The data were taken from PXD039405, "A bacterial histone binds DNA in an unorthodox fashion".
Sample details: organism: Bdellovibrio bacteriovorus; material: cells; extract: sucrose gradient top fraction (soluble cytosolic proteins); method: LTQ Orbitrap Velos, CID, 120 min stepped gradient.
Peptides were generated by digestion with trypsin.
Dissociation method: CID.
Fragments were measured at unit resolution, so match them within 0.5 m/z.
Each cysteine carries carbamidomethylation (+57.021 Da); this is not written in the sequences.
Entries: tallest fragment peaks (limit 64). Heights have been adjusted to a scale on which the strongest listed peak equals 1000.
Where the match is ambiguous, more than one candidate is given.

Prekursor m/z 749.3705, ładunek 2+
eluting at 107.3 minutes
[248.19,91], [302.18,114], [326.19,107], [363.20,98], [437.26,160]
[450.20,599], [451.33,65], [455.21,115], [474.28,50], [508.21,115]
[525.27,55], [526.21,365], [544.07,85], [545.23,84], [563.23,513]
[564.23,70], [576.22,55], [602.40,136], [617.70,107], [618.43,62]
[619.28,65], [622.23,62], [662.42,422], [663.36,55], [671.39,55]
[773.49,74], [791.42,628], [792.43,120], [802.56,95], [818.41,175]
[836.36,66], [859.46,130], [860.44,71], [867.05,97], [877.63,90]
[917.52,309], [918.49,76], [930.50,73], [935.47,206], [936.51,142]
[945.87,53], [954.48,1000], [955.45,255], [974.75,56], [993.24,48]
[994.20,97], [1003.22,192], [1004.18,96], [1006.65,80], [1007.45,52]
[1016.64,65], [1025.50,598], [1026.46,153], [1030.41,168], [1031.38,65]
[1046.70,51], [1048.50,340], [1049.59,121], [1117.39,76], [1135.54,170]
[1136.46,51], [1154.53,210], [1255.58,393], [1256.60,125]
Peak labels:
- y8, 954.48
- y7, 791.42
- y4, 450.20
- y9, 1025.50
- y5, 563.23
- y6, 662.42
- y11, 1255.58
- b5-H2O, 526.21
- b9, 1048.50
- y8 iso1, 955.45
- y10, 1154.53
- b8, 935.47
- b7-H2O, 818.41
- b10, 1135.54
- b9-H2O, 1030.41
- y9 iso1, 1026.46
- b8 iso1, 936.51
- y11 iso1, 1256.60
- b9 iso1, 1049.59
- y7 iso1, 792.43
- b4-H2O, 455.21
- b3-H2O, 326.19
- y3, 363.20
- y2, 248.19
- b10-H2O, 1117.39
- y7-H2O, 773.49
- y5 iso1, 564.23
- b7, 836.36
- y11-H2O++, 619.28
- b9-H2O iso1, 1031.38
- y4 iso1, 451.33
- y6 iso1, 663.36
Candidates: {"EITEAYEVLSDTK": "99%"}
Modifications: none | Formula: C65H104N14O26 | Calculated mass: 1496.7246 Da | Explained intensity: 72% | Precursor neutral mass: 1496.726 Da | Residues the ladder does not order: E1-I2, T12-K13